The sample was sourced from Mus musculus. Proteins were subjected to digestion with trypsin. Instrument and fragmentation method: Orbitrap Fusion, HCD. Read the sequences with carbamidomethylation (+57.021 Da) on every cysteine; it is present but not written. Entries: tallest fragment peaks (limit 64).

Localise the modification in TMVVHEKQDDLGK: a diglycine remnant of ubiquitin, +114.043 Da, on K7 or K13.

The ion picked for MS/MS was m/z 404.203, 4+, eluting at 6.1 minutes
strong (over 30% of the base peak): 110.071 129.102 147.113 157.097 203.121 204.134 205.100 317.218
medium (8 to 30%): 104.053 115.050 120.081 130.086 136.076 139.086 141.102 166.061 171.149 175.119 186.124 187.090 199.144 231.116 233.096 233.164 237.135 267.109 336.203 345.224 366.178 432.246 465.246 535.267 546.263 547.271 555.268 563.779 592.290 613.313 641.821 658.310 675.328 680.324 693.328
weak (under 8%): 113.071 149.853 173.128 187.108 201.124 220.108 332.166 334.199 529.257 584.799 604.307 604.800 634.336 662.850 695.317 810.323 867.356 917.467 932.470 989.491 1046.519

Site: K7. Peptide: TMVVHEK[GG]QDDLGK. The signal assigned to y1+ at 147.113, y2+ at 204.134 and y3+ at 317.218 is compatible with K7 and not with K13.

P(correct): 99%
Ions assigned: 147.113 [y1+], 204.134 [y2+], 317.218 [y3+], 432.246 [y4+], 547.271 [y5+], 675.328 [y6+], 917.467 [y7+], 1046.519 [y8+], 592.290 [y9++], 641.821 [y10++], 233.096 [b2+], 332.166 [b3+], 129.102 [y1-H2O+], 130.086 [y1-NH3+], 186.124 [y2-H2O+], 187.108 [y2-NH3+], 529.257 [y5-H2O+], 658.310 [y6-NH3+], 205.100 [a2+], 171.149 [int. VV-CO], 199.144 [int. VV], 203.121 [int. MV-CO], 231.116 [int. MV], 237.135 [int. VH], 267.109 [int. HE], 336.203 [int. VVH], 366.178 [int. VHE], 465.246 [int. VVHE], 104.053 [M immonium], 110.071 [H immonium]